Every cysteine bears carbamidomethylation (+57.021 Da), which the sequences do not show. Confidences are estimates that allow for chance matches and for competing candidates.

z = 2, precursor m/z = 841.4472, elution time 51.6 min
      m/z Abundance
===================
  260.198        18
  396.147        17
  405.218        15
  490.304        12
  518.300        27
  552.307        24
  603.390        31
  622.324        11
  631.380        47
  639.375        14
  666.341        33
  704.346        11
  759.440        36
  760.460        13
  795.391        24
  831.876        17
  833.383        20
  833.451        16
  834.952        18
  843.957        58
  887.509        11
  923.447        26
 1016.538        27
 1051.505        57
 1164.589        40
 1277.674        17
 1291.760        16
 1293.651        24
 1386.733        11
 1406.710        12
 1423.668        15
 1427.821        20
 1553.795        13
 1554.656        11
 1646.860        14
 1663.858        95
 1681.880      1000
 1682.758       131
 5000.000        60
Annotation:
p	1681.88
y8	1051.51
b5	631.38
y9	1164.59
b6	759.44
y5	666.34
a5	603.39
b8	1016.54
b4	518.30
y7	923.45
y4	552.31
y6	795.39
b10	1293.65
y2	260.20
y10	1277.67
b3	405.22
y12	1553.80
a4	490.30
y11	1406.71
b7	887.51
Peptide: KFELLQQENYELK (confidence 99%)
Calculated mass: 1680.8723 Da | Precursor error: +4.5 ppm | Residues the ladder does not order: L12-K13

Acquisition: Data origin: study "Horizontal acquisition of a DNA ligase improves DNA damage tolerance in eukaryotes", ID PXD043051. The sample originates from Adineta vaga. The sample: material: whole animal soluble protein extract. The proteins were cleaved with trypsin. MS/MS acquired on timsTOF Pro.